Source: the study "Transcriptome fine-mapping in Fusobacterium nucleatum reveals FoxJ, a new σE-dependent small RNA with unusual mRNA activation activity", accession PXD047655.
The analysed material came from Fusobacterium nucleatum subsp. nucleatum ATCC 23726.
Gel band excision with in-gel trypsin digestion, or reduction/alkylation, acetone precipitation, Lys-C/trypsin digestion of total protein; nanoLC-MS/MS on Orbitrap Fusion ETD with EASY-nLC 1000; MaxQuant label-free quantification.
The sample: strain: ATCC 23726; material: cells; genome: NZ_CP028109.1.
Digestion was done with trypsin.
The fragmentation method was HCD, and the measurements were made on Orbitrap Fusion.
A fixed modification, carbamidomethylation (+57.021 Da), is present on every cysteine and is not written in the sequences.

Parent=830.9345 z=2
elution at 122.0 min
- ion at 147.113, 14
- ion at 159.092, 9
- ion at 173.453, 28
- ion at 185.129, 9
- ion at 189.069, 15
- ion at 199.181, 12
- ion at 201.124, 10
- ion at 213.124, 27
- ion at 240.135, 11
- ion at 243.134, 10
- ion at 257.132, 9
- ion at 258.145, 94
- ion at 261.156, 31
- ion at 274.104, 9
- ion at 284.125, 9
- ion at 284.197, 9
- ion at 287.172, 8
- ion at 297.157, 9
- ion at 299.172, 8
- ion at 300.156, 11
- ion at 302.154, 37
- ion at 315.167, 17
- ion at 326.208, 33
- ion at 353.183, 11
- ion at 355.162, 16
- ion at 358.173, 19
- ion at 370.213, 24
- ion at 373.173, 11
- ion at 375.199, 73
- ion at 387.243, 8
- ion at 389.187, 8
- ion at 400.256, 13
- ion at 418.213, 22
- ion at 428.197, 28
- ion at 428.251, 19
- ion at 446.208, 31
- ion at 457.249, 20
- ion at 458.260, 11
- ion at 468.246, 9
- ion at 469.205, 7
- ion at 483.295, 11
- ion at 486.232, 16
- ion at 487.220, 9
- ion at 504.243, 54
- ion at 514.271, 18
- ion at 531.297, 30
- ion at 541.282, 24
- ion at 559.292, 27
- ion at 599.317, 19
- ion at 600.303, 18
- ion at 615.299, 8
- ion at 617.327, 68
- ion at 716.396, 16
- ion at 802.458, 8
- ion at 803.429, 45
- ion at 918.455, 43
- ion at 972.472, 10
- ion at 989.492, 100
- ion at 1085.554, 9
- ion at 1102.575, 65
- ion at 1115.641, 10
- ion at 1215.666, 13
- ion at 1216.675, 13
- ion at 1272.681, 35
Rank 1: SGLMGLIADSVLENGGK
Conf.: 99%
Other possibilities: none
Modified residues: none
Monoisotopic mass: 1659.8502 Da
Precursor mass error: +2.6 ppm
Backbone bonds with an ion: 13 of 16
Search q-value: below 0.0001
Protein match: Cytokinin riboside 5'-monophosphate phosphoribohydrolase (HMPREF0397_2071, D5RFT6)
Location: 45-61
Species: Fusobacterium nucleatum
Neutral mass: 1659.854 Da
Residues whose order the peaks leave open: S1-L3
What each peak is: y1 147.113 | int(IA) 185.129 | int(MG) 189.069 | b3-H2O 240.135 | int(LE) 243.134 | b3 258.145 | y3 261.156 | int(ADS) 274.104 | int(GLI) 284.197 | int(IAD) 300.156 | int(GLM) 302.154 | y4-NH3 358.173 | int(ADSV) 373.173 | y4 375.199 | b4 389.187 | a5 418.213 | b5-H2O 428.197 | b5 446.208 | y5-H2O 486.232 | y5-NH3 487.220 | y5 504.243 | a6 531.297 | b6-H2O 541.282 | b6 559.292 | y6-H2O 599.317 | y6-NH3 600.303 | y6 617.327 | y7 716.396 | y8 803.429 | y9 918.455 | y10-NH3 972.472 | y10 989.492 | y11-NH3 1085.554 | y11 1102.575 | y12 1215.666 | y12 isotope 1216.675 | y13 1272.681